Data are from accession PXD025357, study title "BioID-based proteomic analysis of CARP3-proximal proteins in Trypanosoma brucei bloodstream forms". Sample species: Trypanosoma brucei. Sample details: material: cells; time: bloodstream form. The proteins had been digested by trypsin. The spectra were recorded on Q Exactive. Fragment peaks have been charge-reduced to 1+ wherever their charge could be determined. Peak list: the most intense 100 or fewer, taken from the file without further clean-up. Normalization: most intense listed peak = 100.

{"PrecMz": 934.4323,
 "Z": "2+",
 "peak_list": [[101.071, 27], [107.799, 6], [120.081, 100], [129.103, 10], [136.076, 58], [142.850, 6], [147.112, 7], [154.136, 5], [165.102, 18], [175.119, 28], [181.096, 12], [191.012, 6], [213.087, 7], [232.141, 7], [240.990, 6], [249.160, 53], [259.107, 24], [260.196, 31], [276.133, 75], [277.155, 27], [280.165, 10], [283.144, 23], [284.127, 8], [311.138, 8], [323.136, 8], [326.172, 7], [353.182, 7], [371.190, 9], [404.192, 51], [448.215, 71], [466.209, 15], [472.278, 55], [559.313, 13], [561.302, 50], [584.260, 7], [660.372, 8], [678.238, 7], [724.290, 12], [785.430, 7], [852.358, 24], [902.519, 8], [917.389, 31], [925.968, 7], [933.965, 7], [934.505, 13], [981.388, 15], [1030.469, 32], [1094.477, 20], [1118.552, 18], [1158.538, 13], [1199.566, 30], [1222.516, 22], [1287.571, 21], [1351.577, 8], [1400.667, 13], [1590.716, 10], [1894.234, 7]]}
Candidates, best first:
* FQQLEQLEQEESM(+15.99)GR (confidence 0.99)
Modified residues: oxidation on M13
Intensity explained: 44%
Bond coverage: 11 of 14
From protein: Flagellar attachment zone protein 1 conserved domain-containing protein (TB927.1.4310, Q4GYE7)
Residues: 1147-1161
Protein's organism: Trypanosoma brucei
Measured neutral mass: 1866.850 Da
Order taken from the database: F1-Q2, S12-M13
Peak labels:
immonium Q: 101.071
immonium F: 120.081
y1: 175.119
y2: 232.141
b2-NH3: 259.107
b2: 276.133
int(QLE-H2O): 353.182
int(QLE): 371.190
b3: 404.192
y4: 466.209
y6: 724.290
y7: 852.358
y8-CH4SO: 917.389
y8: 981.388
y9: 1094.477
y10-CH4SO: 1158.538
y10: 1222.516
y11-CH4SO: 1287.571
y11: 1351.577
y12-CH4SO: 1400.667